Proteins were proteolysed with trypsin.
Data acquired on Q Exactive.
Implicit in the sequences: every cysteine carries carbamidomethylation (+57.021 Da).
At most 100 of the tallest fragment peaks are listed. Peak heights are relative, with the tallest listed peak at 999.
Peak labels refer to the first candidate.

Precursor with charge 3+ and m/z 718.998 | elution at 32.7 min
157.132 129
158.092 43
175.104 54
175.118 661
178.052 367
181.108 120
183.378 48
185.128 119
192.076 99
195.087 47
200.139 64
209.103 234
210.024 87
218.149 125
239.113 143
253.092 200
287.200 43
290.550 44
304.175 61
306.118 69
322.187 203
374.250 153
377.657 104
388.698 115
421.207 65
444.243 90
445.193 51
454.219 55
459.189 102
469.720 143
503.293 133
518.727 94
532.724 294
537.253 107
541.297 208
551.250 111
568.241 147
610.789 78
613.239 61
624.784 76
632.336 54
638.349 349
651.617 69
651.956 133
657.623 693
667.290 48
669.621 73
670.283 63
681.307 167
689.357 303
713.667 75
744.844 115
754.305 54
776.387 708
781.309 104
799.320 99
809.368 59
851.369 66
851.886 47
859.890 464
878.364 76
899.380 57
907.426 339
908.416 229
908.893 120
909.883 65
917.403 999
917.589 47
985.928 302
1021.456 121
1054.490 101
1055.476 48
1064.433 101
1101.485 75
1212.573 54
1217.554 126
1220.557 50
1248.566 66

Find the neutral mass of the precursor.
2153.972 Da, calculated as (m/z − 1.00728) × 3.

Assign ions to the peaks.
{"y1": 175.118, "y3": 374.250, "y4": 503.293, "y5": 632.336, "y6": 689.357, "y7": 776.387, "y7^2+": 388.698, "y8": 907.426, "y8^2+": 454.219, "y9": 1054.490, "y10": 1217.554, "y12^2+": 744.844, "y13^2+": 809.368, "y14^2+": 859.890, "y15^2+": 917.403, "y16^2+": 985.928, "y16^3+": 657.623, "y17^2+": 1021.456, "b2": 185.128, "b3": 322.187, "b8^2+": 469.720, "b9": 1101.485, "b9^2+": 551.250, "b10": 1248.566, "b10^2+": 624.784, "y1-NH3": 158.092, "y14-NH3^2+": 851.369, "y15-NH3^2+": 908.893, "b3-H2O": 304.175, "b11-H2O^2+": 681.307, "a2": 157.132, "int. AH-CO": 181.108, "int. AK": 200.139, "int. AH": 209.103, "int. HD": 253.092}

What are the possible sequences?
IAHDTERDYFMSGEEAKR
Conf.: secure
Also possible: none
Probable second peptide in the scan: HTEMNWPPPEAK/2 at m/z 718.83, with y2 218.149, b2 239.113, y4 444.243, y5 541.297, b5 613.239, y6 638.349, b6 799.320